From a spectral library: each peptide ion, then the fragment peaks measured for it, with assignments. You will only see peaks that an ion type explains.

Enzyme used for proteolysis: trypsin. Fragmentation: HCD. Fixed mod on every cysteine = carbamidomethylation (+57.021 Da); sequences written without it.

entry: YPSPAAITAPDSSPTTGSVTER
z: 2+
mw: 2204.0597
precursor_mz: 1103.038
mz: [169.098,175.118,185.092,233.129,238.119,240.135,256.129,261.124,327.168,348.155,353.182,353.221,405.210,424.219,445.214,516.251,537.304,559.291,569.269,587.281,672.372,682.359,700.366,783.396,801.405,844.455,854.431,872.450,930.453,947.480,1021.513,1034.508,1121.540,1236.575,1315.599,1333.623,1404.664,1505.707,1618.804,1689.804,1857.905]
abundance: [46,95,60,123,46,208,44,100,59,99,81,78,49,174,36,42,155,62,41,166,81,36,151,77,55,41,37,117,38,132,45,57,257,60,42,999,310,569,195,80,90]
ann: ["internal-PA","y1","internal-PS","a2","internal-SPA-H2O","internal-PAA","internal-SPA","b2","internal-SPAA","b3","internal-PSPA","internal-PAAI","y3","internal-PSPAA","b4","b5","internal-PSPAAI","a6","b6-H2O","b6","a7","b7-H2O","b7","b8-H2O","b8","a9","b9-H2O","b9","y9-NH3","y9","y21^2","y10","y11","y12","y13-H2O","y13","y14","y15","y16","y17","y19"]
Assignment confidence: secure, 99%